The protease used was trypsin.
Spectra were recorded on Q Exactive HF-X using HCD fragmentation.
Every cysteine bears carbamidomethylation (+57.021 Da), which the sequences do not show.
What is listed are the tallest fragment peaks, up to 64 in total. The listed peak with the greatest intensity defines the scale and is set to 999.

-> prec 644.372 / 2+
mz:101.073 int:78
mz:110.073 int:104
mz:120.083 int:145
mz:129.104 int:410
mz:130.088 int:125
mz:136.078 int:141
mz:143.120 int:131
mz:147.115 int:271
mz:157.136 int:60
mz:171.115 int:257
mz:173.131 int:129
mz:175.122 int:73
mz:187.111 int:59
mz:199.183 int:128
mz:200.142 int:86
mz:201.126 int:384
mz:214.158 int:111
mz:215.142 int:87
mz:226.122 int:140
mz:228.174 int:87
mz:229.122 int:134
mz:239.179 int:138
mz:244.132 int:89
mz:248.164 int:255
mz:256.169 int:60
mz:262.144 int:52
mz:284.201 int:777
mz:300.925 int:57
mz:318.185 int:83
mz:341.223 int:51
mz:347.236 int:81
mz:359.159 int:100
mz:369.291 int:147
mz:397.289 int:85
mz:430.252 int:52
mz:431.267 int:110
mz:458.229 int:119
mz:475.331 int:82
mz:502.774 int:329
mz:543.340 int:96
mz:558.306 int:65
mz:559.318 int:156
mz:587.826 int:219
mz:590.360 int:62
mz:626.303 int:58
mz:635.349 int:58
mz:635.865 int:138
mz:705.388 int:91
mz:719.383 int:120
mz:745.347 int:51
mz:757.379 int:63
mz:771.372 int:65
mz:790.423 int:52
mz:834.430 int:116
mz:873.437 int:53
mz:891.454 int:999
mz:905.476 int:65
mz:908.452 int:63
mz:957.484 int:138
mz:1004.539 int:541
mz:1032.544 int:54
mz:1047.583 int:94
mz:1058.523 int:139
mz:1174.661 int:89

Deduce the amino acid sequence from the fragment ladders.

The precursor has m/z 644.372 and charge 2+, which gives a neutral mass of 1286.729 Da.

Stepping through the y ions from the C-terminus, beginning from water plus a proton (19.018):
y1 147.115: +128.097 = K
y2 248.164: +101.049 = T
y3 347.236: +99.072 = V
y4 475.331: +128.095 = K
y5 590.360: +115.029 = D
y6 705.388: +115.028 = D
y7 834.430: +129.042 = E
y8 891.454: +57.024 = G
y9 1004.539: +113.085 = L/I
Between the last y ion and the whole peptide (MH+): 283.20 = a gap (residues unknown)

b ions read from the N-terminal end; the starting point is a proton (1.007):
b2 171.115: +170.108 = a mass that would fit A + V, or G + L/I
b3 284.201: +113.086 = L/I
b4 397.289: +113.088 = L/I

So far the sequence reads {170.108}LLGEDDKVTK, with masses in place of the unread parts. L is written for L/I.

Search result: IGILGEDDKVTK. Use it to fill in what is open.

170.108 Da is IG, whose residues add up to 170.106.
Its calculated mass is 1286.708 Da, and the precursor gives 1286.729.

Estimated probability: 99%
Identified fragments:
y1-H2O: 129.10
y1-NH3: 130.09
a2: 143.12
y1: 147.12
b2: 171.12
internal VT-CO: 173.13
internal VT: 201.13
internal KV: 228.17
internal DK: 244.13
y2: 248.16
b3: 284.20
internal GILG: 341.22
y3: 347.24
internal DDK: 359.16
a4: 369.29
b4: 397.29
internal DDKV: 458.23
y4: 475.33
y9^2: 502.77
y10^2: 559.32
y11^2: 587.83
y5: 590.36
y6: 705.39
y7: 834.43
y8-H2O: 873.44
y8: 891.45
y9: 1004.54